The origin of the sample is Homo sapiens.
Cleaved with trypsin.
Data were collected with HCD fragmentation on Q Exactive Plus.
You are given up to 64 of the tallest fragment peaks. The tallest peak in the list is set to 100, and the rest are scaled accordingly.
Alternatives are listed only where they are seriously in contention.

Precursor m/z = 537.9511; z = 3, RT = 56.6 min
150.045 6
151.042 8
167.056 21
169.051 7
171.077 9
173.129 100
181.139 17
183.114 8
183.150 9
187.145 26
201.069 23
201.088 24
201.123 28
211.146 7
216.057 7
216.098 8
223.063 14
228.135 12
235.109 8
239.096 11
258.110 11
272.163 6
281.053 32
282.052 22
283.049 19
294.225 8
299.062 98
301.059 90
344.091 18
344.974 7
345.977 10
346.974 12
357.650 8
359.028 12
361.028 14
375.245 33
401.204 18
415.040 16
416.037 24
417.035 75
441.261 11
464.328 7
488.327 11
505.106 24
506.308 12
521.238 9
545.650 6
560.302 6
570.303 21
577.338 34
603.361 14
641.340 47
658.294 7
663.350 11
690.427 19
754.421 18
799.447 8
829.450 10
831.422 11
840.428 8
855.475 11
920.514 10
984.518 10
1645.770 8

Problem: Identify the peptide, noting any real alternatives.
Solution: TVAEVQETLAEM[Oxidation]IR[Label:13C(6)] 0.99

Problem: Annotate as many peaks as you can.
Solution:
- y(1), 181.14
- y(2), 294.23
- y(3), 441.26
- y(4), 570.30
- y(5), 641.34
- y(6), 754.42
- y(7), 855.48
- y(8), 984.52
- b(2), 201.12
- b(3), 272.16
- b(4), 401.20
- y(4)-64, 506.31
- y(5)-64, 577.34
- y(6)-64, 690.43
- y(8)-64, 920.51
- b(2)-18, 183.11
- a(2), 173.13